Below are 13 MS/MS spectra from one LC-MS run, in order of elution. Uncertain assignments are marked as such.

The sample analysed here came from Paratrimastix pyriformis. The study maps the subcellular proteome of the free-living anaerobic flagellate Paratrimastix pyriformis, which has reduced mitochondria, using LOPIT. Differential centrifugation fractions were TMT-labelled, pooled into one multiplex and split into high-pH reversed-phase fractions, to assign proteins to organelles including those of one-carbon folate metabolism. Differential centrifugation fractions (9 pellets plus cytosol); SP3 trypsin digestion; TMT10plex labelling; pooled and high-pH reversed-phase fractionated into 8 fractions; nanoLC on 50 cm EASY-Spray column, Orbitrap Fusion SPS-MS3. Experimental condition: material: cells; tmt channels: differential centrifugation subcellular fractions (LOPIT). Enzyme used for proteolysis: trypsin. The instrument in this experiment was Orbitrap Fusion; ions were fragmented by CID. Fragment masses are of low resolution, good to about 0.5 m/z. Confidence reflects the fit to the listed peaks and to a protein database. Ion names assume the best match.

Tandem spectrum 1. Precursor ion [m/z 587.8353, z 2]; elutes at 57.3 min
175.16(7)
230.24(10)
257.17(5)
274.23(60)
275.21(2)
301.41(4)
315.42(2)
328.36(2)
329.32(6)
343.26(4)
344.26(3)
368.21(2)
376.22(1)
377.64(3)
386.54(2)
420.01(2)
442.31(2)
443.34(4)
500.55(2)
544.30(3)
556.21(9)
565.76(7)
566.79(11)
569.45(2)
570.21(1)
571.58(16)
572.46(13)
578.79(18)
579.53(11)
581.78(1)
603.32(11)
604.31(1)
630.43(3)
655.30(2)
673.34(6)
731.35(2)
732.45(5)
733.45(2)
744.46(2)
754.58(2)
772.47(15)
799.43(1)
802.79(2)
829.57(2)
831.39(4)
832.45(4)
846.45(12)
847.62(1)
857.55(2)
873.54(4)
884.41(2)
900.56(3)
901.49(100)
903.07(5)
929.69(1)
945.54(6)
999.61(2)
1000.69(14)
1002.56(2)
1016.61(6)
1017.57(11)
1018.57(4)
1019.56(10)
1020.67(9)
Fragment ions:
175.16 y1
274.23 y2
603.32 y5
732.45 y6
846.45 y7
329.32 b1
443.34 b2
673.34 b4
772.47 b5
901.49 b6
1000.69 b7
257.17 y2-NH3
655.30 b4-H2O
884.41 b6-NH3
301.41 a1
544.30 a3
873.54 a6
578.79 precursor-H2O²⁺
604.31 y5 iso1
733.45 y6 iso1
847.62 y7 iso1
Leading candidate: [+229.1629]-VNETVEVR
How sure: 98%
Elemental formula: C47[13C]4H88N13[15N]O17
Calculated monoisotopic mass: 1173.6556 Da
Backbone bonds with an ion: 7 of 7

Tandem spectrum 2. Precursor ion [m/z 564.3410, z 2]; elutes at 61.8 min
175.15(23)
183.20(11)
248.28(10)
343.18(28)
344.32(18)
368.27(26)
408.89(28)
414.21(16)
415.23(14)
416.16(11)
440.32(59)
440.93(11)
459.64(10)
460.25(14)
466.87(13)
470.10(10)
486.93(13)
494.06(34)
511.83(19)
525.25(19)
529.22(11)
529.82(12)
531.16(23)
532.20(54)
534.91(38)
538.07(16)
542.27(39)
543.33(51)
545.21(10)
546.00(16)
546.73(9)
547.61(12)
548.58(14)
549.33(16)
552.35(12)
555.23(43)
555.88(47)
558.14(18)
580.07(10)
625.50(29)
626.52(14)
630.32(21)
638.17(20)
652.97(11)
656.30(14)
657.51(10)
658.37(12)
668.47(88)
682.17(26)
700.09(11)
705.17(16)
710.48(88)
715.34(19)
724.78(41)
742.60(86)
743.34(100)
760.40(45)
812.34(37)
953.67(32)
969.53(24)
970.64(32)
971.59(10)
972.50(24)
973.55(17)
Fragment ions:
175.15 y1
656.30 y6
630.32 b4
743.34 b5
953.67 b7
368.27 y3-NH3
545.21 a3
Leading candidate: [+229.1629]-NQTGLPIR
How sure: 80%

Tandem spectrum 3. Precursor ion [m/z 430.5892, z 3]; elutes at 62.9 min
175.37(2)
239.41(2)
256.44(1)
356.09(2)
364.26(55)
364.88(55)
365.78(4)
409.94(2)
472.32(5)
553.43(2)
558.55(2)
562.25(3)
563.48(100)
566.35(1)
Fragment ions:
472.32 y4
364.26 y6²⁺
563.48 b3
558.55 b8²⁺
Leading candidate: [+229.1629]-AFDVRPTVR
How sure: 75%

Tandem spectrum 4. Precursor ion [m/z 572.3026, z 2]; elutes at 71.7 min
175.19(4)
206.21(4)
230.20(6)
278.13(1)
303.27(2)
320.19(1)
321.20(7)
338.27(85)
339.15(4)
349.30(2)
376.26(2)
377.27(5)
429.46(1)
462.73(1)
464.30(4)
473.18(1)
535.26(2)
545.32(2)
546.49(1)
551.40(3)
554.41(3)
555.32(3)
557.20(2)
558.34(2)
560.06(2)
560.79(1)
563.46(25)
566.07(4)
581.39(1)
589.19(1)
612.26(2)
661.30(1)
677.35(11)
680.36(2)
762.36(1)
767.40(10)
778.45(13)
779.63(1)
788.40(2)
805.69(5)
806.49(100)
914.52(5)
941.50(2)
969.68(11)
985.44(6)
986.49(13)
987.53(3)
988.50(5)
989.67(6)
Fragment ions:
175.19 y1
338.27 y2
680.36 y5
767.40 y6
377.27 b1
464.30 b2
677.35 b4
806.49 b5
969.68 b6
321.20 y2-NH3
545.32 b3-H2O
349.30 a1
778.45 a5
Leading candidate: [+229.1629]-FSVNEYR
How sure: 90%
Elemental formula: C49[13C]4H79N12[15N]O15
Calculated monoisotopic mass: 1142.5923 Da
Backbone bonds with an ion: 5 of 6

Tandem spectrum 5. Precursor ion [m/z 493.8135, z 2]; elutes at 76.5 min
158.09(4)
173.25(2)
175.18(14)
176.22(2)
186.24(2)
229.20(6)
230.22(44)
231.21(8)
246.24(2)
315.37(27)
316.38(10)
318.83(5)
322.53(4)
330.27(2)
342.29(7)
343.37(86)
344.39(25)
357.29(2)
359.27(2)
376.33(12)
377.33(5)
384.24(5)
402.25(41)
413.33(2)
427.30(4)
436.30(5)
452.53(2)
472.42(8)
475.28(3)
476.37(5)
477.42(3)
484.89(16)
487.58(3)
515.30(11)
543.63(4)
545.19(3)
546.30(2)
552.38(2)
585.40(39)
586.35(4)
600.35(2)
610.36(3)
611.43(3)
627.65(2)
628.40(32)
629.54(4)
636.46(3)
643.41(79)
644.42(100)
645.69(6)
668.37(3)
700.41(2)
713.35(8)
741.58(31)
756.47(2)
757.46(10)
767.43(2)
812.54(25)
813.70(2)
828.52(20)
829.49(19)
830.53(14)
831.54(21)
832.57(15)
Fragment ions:
175.18 y1
246.24 y2
359.27 y3
472.42 y4
585.40 y5
700.41 y6
402.25 b2
515.30 b3
628.40 b4
741.58 b5
812.54 b6
158.09 y1-NH3
229.20 y2-NH3
384.24 b2-H2O
610.36 b4-H2O
484.89 precursor-H2O²⁺
586.35 y5 iso1
629.54 b4 iso1
813.70 b6 iso1
Leading candidate: [+229.1629]-GDIILAR
How sure: 95%
Elemental formula: C41[13C]4H80N11[15N]O12
Calculated monoisotopic mass: 985.6123 Da
Backbone bonds with an ion: 6 of 6

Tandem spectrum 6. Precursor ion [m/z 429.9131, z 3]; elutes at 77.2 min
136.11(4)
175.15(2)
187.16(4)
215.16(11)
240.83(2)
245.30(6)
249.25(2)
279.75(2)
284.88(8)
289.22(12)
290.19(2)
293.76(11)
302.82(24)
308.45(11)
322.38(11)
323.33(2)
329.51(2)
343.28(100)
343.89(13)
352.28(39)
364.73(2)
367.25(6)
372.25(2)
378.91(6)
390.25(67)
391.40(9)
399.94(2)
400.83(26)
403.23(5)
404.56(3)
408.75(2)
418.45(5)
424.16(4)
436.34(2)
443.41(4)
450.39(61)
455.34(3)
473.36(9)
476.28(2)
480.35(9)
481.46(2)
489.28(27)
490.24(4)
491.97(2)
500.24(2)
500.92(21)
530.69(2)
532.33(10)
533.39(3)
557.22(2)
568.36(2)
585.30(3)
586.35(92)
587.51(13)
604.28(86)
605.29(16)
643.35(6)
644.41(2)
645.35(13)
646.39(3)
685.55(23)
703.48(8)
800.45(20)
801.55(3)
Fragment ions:
175.15 y1
403.23 y3
532.33 y4
645.35 y5
367.25 b1
480.35 b2
643.35 b3
322.38 b3²⁺
378.91 b4²⁺
443.41 b5²⁺
136.11 immonium Y
481.46 b2 iso1
533.39 y4 iso1
644.41 b3 iso1
646.39 y5 iso1
Leading candidate: [+229.1629]-HLYLELDR
How sure: 90%
Elemental formula: C56[13C]4H95N14[15N]O16
Calculated monoisotopic mass: 1286.7186 Da
Backbone bonds with an ion: 6 of 7

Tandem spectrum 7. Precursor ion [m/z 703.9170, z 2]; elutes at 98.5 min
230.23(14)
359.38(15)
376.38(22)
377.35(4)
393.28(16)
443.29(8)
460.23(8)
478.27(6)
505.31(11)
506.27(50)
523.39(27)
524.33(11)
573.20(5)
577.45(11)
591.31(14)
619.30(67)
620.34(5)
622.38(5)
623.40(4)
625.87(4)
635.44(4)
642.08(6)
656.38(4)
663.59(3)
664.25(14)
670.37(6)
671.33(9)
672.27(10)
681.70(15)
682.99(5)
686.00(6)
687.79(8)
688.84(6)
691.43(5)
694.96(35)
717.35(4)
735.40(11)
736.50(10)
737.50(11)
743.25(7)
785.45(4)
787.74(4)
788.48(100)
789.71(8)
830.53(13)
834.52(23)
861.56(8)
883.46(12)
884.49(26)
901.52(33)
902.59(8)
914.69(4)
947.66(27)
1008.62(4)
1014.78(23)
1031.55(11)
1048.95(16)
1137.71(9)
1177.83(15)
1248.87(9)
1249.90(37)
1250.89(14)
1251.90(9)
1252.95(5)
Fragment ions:
460.23 y4
573.20 y5
672.27 y6
830.53 y8
901.52 y9
1014.78 y10
393.28 b1
506.27 b2
577.45 b3
664.25 b4
735.40 b5
834.52 b6
947.66 b7
443.29 y4-NH3
883.46 y9-H2O
884.49 y9-NH3
717.35 b5-H2O
478.27 a2
694.96 precursor-H2O²⁺
902.59 y9 iso1
Leading candidate: [+229.1629]-YLASAVLPTSR
How sure: 85%
Elemental formula: C61[13C]4H108N15[15N]O18
Calculated monoisotopic mass: 1405.8132 Da
Backbone bonds with an ion: 7 of 10

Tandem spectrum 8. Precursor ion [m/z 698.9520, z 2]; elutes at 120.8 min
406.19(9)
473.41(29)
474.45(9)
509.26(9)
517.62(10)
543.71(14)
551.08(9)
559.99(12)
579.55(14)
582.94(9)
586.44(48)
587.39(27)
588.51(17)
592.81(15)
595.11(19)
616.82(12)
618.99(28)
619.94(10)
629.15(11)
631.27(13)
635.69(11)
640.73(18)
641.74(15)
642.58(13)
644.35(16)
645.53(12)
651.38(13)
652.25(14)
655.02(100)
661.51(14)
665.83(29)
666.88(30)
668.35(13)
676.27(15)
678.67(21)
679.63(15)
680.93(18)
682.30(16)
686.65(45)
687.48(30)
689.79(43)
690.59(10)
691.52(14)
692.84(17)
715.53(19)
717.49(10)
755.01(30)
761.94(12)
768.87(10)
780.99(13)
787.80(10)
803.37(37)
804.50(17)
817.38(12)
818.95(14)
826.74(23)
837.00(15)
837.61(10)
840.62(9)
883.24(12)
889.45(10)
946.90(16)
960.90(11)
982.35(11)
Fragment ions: nothing assigned
Leading candidate: unknown

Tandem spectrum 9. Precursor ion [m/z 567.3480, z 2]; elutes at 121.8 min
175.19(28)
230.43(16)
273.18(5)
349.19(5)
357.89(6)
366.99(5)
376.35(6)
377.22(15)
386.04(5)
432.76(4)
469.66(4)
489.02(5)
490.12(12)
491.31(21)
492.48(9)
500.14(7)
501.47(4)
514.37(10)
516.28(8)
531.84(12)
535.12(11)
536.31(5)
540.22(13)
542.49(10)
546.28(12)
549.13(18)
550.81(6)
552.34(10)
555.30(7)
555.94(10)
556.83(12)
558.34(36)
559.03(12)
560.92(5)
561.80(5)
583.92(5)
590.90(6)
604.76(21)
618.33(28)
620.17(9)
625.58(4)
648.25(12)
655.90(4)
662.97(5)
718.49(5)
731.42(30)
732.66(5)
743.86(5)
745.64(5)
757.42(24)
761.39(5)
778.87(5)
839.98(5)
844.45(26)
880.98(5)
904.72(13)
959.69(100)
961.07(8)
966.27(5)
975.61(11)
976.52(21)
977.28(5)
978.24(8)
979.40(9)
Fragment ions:
175.19 y1
516.28 y4
757.42 y6
377.22 b1
618.33 b3
731.42 b4
844.45 b5
959.69 b6
349.19 a1
558.34 precursor-H2O²⁺
Leading candidate: [+229.1629]-FLQLLDR
How sure: 75%

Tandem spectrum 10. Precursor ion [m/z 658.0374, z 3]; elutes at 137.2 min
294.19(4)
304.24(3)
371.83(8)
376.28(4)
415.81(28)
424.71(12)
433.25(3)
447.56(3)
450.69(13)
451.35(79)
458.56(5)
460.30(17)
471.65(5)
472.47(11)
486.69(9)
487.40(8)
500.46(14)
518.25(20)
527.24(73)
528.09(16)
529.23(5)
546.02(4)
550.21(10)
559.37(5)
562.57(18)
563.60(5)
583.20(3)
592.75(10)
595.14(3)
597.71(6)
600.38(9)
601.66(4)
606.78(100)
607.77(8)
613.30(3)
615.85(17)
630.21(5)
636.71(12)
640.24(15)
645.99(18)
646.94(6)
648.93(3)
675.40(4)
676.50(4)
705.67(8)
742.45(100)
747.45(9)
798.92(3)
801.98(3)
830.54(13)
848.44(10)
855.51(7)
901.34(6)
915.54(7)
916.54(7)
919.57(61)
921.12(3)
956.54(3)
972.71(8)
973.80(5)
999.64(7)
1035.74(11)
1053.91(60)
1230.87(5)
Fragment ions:
304.24 y2
433.25 y3
742.45 y6
371.83 y6²⁺
855.51 y7
956.54 y8
1053.91 y9
527.24 y9²⁺
613.30 y11²⁺
487.40 b2
600.38 b3
747.45 b4
848.44 b5
919.57 b6
460.30 b6²⁺
559.37 b8²⁺
1230.87 b9
615.85 b9²⁺
830.54 b5-H2O
606.78 b9-H2O²⁺
Leading candidate: [+229.1629]-QELFTAPTIPVLEER
How sure: 99%
Elemental formula: C87[13C]4H147N20[15N]O27
Calculated monoisotopic mass: 1971.0880 Da
Backbone bonds with an ion: 10 of 14

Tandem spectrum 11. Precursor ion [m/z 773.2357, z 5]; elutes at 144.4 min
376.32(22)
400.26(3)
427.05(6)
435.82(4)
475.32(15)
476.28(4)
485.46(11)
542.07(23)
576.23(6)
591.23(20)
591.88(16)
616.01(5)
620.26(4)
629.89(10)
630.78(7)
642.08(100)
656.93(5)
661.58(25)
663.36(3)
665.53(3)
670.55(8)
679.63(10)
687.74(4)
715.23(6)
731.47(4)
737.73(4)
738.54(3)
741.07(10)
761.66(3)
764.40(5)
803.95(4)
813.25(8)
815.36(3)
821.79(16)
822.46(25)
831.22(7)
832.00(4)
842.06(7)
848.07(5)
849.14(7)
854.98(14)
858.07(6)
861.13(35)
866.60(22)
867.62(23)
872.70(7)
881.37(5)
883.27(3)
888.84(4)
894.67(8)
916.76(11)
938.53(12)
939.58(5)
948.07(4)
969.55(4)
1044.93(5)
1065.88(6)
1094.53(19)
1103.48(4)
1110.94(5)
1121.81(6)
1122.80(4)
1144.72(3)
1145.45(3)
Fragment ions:
376.32 y1
475.32 y2
663.36 y4
764.40 y5
400.26 b2
969.55 b9
485.46 b9²⁺
542.07 b10²⁺
642.08 b12²⁺
670.55 b13²⁺
476.28 y2 iso1
Leading candidate: [+229.1629]-GIPAGSSAVLVTGPILEEEVAPAPPTATATATSTVK[+229.1629]
How sure: 90%
Elemental formula: C166[13C]8H291N39[15N]2O56
Calculated monoisotopic mass: 3861.1392 Da
Backbone bonds with an ion: 9 of 35

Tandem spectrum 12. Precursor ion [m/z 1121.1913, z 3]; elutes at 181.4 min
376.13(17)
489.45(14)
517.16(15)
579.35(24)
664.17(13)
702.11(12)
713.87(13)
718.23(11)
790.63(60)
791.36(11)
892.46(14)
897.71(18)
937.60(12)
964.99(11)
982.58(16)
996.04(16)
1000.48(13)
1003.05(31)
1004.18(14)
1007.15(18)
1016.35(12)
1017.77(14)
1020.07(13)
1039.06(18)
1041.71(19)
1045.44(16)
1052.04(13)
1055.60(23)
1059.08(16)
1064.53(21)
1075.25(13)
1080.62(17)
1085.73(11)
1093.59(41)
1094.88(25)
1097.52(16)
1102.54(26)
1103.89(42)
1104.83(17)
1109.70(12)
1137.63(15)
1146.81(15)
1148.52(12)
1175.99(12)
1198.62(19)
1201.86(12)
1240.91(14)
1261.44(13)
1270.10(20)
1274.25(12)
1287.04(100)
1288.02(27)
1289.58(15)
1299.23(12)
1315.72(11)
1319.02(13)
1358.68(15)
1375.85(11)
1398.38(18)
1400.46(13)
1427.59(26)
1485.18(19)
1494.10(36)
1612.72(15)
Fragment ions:
489.45 y2
790.63 y5
1017.77 y7
1146.81 y8
1198.62 b8
1612.72 b12
1052.04 b16²⁺
1287.04 b20²⁺
1494.10 b24²⁺
Leading candidate: [+229.1629]-FEDEDDM[+15.9949]ADIGEDLFDLENLGDELK[+229.1629]
How sure: 90%
Elemental formula: C139[13C]8H223N29[15N]2O56S
Calculated monoisotopic mass: 3360.5485 Da
Backbone bonds with an ion: 8 of 24

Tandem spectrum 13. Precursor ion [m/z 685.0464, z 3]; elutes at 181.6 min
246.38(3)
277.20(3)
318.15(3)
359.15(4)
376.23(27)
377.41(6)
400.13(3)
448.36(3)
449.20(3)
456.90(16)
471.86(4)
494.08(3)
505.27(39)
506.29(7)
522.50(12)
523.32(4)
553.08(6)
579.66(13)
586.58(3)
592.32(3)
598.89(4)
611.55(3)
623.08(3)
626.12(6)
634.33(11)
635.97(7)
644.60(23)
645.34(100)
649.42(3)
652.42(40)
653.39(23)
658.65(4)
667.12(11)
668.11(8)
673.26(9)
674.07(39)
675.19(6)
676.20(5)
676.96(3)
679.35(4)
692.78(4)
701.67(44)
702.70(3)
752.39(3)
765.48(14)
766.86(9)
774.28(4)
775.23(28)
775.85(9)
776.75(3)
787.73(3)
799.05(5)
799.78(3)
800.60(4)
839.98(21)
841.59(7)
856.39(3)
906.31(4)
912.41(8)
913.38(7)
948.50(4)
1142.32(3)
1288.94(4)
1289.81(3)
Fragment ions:
376.23 y1
505.27 y2
652.42 y3
765.48 y4
912.41 b6
456.90 b6²⁺
522.50 b7²⁺
579.66 b8²⁺
644.60 b9²⁺
701.67 b10²⁺
775.23 b11²⁺
634.33 y3-H2O
377.41 y1 iso1
506.29 y2 iso1
Leading candidate: [+229.1629]-QLAQEIMNMLFEK[+229.1629]
How sure: 99%
Elemental formula: C86[13C]8H155N19[15N]2O25S2
Calculated monoisotopic mass: 2052.1153 Da
Backbone bonds with an ion: 7 of 12